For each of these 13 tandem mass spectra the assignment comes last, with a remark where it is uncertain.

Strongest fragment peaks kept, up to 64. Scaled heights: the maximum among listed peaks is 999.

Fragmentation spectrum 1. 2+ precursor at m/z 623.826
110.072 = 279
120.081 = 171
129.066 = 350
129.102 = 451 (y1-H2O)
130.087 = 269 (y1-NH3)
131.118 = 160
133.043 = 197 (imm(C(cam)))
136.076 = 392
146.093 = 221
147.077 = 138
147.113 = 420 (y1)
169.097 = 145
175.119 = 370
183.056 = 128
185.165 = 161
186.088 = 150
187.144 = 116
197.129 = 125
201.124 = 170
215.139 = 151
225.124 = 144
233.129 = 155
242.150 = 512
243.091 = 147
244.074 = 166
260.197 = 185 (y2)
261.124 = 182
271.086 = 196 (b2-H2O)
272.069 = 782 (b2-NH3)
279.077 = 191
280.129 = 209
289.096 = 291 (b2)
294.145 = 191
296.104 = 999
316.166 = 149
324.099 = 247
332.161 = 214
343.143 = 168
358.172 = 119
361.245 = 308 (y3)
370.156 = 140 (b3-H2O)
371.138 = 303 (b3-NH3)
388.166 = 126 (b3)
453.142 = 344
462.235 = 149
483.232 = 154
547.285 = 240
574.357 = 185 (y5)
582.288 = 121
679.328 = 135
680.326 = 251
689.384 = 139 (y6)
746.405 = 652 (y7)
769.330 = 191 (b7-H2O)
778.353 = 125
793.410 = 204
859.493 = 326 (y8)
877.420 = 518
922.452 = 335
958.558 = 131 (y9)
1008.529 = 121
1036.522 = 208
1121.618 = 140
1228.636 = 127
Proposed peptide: QC(+57.02)VIGN(+0.98)NVTIK
Confidence: fairly confident
Next best: QC(+57.02)VIGNN(+0.98)VTIK (doubtful)
PTMs: carbamidomethylation on C2 and deamidation on N6
Neutral mass: 1245.637 Da
Residues whose order the peaks leave open: Q1-C2, N7-V8

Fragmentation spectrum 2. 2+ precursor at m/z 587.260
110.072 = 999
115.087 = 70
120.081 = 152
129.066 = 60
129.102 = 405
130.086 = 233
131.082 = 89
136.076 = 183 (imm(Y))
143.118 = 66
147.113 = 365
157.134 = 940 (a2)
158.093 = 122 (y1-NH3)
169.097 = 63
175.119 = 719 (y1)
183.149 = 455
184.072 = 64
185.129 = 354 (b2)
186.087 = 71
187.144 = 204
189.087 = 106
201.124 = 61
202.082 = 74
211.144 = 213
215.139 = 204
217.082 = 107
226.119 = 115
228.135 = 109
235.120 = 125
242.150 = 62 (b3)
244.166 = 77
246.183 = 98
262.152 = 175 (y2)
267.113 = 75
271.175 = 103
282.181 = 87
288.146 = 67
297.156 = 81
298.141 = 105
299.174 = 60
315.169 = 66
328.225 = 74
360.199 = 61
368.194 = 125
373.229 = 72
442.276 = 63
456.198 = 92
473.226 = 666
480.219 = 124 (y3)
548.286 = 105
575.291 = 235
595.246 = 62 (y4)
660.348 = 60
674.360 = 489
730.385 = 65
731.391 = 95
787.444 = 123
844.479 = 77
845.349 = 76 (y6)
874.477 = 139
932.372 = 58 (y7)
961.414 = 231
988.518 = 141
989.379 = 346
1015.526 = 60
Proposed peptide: ALGSSYDW(+31.99)SR
Confidence: fairly confident
PTMs: dioxidation on W8
Neutral mass: 1172.505 Da
Residues whose order the peaks leave open: A1-L2, S5-Y6

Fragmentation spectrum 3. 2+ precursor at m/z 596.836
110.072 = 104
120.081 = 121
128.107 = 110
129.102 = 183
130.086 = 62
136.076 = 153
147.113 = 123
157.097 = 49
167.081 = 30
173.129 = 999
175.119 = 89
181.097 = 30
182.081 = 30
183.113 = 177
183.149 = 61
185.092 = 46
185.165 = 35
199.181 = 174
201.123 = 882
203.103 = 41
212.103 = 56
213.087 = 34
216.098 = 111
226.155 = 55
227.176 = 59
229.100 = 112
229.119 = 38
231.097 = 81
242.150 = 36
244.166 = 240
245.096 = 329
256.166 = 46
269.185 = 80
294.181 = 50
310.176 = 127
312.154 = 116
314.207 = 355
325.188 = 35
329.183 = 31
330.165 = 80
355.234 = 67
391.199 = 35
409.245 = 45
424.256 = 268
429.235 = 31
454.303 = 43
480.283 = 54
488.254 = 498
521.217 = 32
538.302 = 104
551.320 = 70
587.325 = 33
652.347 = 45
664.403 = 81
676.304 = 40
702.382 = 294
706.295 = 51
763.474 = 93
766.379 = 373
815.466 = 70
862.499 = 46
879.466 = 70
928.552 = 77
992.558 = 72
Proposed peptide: not identified
Neutral mass: 1191.657 Da

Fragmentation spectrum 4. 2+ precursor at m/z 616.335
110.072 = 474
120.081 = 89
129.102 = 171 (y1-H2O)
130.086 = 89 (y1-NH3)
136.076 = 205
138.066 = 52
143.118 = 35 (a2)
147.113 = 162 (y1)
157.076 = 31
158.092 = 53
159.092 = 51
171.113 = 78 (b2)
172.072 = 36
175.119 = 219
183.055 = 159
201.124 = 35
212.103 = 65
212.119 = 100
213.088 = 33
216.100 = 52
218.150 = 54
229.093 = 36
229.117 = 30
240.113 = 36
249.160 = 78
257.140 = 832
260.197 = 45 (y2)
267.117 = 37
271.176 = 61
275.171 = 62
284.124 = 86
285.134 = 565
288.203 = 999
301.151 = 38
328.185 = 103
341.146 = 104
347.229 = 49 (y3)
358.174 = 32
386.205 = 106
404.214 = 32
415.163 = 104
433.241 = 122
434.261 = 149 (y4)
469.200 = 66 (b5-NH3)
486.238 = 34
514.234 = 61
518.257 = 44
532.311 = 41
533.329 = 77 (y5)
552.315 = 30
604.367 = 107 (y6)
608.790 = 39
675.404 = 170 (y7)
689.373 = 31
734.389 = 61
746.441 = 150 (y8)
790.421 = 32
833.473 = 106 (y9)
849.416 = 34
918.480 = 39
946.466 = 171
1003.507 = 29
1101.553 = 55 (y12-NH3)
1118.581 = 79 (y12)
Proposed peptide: IGNNSAAAVSSLK
Confidence: confident
PTMs: none
Neutral mass: 1230.655 Da
Residues whose order the peaks leave open: none

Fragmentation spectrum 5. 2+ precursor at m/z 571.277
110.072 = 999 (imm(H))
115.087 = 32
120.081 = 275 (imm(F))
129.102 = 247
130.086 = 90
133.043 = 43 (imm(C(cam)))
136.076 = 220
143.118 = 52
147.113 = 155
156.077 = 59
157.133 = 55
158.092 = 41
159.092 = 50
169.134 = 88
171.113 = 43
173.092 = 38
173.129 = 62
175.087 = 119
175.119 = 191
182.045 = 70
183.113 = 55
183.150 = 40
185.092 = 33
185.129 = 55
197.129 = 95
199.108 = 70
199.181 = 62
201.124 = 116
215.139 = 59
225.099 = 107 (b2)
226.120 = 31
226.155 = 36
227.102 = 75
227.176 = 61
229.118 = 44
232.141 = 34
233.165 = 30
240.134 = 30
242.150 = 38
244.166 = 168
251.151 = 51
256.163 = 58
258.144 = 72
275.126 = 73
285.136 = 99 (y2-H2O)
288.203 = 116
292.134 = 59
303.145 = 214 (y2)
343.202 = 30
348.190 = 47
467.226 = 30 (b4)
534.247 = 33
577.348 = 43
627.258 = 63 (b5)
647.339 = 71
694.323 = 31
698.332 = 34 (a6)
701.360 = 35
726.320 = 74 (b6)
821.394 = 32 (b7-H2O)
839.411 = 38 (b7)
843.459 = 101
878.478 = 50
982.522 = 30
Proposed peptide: HSIEC(+57.02)VIHF
Confidence: leaning
Neutral mass: 1140.539 Da

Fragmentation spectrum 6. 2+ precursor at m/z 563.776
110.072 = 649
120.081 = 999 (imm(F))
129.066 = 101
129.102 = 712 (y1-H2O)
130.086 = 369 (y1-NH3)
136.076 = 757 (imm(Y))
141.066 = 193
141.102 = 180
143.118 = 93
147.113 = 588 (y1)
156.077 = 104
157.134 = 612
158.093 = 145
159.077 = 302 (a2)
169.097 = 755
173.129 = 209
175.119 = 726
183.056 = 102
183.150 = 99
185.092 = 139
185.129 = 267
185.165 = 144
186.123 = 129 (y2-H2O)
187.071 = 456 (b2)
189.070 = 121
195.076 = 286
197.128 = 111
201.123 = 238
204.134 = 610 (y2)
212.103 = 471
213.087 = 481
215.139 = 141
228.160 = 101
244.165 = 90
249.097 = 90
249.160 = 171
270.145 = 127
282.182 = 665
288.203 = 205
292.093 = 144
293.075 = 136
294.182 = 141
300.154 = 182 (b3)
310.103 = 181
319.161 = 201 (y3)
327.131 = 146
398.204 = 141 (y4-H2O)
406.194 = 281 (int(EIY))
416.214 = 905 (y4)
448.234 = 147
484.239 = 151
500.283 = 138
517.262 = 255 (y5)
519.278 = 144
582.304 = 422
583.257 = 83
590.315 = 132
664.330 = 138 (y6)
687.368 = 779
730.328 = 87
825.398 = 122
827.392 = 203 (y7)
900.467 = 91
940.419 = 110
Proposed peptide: GEIYFTPN(+0.98)GK
Confidence: confident
PTMs: deamidation on N8
Neutral mass: 1125.537 Da
Residues whose order the peaks leave open: G1-E2

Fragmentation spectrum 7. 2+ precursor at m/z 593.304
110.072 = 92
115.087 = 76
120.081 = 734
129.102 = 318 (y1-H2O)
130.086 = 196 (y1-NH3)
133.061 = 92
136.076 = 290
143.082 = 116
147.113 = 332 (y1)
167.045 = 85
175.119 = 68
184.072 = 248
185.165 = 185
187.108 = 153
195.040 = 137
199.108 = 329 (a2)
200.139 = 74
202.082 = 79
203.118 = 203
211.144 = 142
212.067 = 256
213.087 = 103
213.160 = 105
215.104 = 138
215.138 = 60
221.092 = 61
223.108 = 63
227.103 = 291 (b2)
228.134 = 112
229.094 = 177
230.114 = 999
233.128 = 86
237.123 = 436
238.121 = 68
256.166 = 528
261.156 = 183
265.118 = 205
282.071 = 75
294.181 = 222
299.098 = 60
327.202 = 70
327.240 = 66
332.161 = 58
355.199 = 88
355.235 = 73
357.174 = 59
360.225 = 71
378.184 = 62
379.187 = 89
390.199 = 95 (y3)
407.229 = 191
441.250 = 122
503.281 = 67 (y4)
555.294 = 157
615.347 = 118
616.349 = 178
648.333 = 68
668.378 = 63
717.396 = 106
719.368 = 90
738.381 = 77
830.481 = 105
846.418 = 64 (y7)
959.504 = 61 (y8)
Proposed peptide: PELDVELNEK
Confidence: leaning
Neutral mass: 1184.593 Da

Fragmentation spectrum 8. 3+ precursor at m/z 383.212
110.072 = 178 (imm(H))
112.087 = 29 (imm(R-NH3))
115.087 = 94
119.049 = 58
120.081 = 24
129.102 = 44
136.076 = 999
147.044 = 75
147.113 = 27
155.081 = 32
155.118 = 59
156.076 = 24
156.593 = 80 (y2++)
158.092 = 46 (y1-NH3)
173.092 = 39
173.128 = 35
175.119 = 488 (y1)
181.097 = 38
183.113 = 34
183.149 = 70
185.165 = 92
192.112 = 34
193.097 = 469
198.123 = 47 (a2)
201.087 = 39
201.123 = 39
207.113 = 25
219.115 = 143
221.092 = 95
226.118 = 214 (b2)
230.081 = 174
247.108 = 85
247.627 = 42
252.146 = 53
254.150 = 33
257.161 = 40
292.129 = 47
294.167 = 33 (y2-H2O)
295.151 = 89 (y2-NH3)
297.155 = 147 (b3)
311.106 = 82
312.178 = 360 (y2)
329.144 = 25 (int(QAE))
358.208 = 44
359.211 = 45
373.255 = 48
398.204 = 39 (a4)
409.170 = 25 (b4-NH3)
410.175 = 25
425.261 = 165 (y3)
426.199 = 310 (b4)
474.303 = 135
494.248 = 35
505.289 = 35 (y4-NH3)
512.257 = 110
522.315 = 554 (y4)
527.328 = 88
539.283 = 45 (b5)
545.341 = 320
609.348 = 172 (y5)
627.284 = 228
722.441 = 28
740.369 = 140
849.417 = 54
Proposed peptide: PQAEISPIHR
Confidence: fairly confident
PTMs: none
Neutral mass: 1146.614 Da
Residues whose order the peaks leave open: P1-Q2

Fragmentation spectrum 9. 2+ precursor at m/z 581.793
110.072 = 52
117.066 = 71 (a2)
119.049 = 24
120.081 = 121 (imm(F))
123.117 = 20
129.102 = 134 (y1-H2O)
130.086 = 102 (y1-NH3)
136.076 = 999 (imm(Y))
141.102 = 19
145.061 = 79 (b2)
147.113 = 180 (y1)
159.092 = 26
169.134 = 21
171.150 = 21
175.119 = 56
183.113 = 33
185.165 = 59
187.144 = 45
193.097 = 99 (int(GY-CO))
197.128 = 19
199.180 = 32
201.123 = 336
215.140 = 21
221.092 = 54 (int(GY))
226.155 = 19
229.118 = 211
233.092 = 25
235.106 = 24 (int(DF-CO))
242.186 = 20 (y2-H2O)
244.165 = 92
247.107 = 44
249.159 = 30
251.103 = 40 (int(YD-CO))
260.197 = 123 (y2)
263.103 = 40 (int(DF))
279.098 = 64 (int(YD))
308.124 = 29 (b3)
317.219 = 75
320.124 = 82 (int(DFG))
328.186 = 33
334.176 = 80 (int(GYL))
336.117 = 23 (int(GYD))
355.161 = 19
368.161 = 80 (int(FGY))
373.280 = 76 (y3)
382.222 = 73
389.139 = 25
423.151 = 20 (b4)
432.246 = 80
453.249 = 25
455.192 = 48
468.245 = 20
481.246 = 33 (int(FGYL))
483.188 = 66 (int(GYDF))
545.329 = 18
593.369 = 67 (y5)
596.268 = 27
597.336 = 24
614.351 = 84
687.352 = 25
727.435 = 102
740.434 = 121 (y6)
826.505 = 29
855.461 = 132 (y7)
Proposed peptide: SGYDFGYLLK
Confidence: confident
PTMs: none
Neutral mass: 1161.571 Da
Residues whose order the peaks leave open: S1-G2, G6-Y7

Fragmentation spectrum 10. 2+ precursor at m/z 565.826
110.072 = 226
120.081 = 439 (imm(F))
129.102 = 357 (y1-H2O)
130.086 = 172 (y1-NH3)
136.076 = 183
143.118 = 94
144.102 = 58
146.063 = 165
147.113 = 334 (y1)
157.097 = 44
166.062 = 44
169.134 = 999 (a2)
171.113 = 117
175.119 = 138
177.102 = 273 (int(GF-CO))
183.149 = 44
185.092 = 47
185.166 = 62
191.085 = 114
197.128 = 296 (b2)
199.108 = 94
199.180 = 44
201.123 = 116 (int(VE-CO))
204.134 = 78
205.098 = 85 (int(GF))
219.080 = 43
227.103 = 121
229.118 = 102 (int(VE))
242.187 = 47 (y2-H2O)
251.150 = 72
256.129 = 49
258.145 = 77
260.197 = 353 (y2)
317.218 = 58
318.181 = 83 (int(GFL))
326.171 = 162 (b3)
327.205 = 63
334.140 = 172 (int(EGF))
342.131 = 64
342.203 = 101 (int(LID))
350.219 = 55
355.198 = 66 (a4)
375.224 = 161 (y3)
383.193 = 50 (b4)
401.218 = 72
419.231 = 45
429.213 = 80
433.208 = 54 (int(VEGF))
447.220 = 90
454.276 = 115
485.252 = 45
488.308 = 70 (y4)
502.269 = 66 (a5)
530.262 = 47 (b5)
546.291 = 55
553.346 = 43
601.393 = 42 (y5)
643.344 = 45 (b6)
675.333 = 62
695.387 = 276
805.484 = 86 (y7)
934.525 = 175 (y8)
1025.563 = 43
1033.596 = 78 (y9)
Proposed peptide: PVEGFLIDIK
Confidence: confident
PTMs: none
Neutral mass: 1129.637 Da
Residues whose order the peaks leave open: none

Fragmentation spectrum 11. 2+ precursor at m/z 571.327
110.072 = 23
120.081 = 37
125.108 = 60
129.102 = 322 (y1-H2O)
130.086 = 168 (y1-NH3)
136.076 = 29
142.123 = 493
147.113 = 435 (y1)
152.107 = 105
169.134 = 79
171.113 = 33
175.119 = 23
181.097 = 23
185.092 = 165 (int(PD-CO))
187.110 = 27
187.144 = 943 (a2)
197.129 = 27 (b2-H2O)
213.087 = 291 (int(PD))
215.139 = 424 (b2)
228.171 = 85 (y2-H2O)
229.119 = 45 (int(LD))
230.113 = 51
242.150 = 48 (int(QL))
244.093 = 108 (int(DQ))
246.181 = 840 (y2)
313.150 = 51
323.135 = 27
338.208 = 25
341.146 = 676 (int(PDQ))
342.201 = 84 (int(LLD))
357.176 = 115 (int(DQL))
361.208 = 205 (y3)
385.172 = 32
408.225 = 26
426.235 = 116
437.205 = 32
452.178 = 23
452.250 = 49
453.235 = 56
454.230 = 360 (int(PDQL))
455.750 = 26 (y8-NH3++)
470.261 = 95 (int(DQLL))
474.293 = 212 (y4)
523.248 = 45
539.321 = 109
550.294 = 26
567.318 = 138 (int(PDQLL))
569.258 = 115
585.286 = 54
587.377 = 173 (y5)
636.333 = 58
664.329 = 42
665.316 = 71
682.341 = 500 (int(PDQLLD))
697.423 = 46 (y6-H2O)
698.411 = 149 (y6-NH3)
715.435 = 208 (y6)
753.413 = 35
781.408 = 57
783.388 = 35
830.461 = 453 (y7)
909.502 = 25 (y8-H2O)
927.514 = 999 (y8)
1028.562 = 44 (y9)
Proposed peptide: ITPDQLLDVK
Confidence: confident
PTMs: none
Neutral mass: 1140.639 Da
Residues whose order the peaks leave open: none

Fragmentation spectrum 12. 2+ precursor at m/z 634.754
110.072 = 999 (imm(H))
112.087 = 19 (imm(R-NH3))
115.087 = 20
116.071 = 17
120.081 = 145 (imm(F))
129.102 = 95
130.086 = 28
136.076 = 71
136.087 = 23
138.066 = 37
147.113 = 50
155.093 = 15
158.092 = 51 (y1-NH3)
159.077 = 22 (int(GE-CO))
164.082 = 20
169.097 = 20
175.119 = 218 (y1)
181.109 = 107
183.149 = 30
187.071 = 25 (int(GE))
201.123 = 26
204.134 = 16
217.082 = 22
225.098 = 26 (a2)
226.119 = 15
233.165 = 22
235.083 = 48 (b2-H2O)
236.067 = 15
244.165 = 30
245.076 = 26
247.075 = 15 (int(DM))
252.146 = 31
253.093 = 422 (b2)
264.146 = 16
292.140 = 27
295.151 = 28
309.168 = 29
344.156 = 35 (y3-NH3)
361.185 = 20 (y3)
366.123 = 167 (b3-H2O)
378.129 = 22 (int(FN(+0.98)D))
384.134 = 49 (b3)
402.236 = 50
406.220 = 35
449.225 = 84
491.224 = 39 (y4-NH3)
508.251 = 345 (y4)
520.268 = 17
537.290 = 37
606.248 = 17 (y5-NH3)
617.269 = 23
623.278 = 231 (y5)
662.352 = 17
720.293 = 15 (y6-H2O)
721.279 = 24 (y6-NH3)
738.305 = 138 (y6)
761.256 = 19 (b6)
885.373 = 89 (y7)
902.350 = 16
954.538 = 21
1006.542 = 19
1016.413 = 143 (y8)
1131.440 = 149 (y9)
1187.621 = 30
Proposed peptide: HDMFN(+0.98)DFGER
Confidence: confident
PTMs: deamidation on N5
Neutral mass: 1267.493 Da
Residues whose order the peaks leave open: G8-E9

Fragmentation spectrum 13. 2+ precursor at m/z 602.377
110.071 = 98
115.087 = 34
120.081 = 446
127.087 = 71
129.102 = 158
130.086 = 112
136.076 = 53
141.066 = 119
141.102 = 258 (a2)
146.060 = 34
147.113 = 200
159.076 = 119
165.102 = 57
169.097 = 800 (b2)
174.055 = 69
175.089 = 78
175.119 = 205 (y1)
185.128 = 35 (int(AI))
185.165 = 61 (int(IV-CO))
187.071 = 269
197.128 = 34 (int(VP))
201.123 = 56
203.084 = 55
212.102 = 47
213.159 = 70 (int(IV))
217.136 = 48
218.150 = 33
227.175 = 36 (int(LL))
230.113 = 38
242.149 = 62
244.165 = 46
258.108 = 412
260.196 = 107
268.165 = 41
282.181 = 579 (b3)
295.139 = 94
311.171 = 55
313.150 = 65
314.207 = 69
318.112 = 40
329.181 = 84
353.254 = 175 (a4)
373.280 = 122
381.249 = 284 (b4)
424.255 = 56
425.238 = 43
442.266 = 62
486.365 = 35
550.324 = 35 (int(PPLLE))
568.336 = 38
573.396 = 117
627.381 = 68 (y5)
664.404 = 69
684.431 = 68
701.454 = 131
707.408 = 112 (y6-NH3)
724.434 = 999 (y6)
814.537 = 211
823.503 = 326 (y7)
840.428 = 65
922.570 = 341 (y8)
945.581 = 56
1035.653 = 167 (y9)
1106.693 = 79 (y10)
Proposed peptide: PAIVVPPLLER
Confidence: confident
PTMs: none
Neutral mass: 1202.739 Da
Residues whose order the peaks leave open: P7-E10

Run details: The study covers Spodoptera frugiperda and Trichoplusia ni. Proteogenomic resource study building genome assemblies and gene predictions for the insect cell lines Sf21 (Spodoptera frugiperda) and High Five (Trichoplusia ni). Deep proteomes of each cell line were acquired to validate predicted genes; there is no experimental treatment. enzyme=trypsin. Note that fragments of known charge are reported as if singly charged.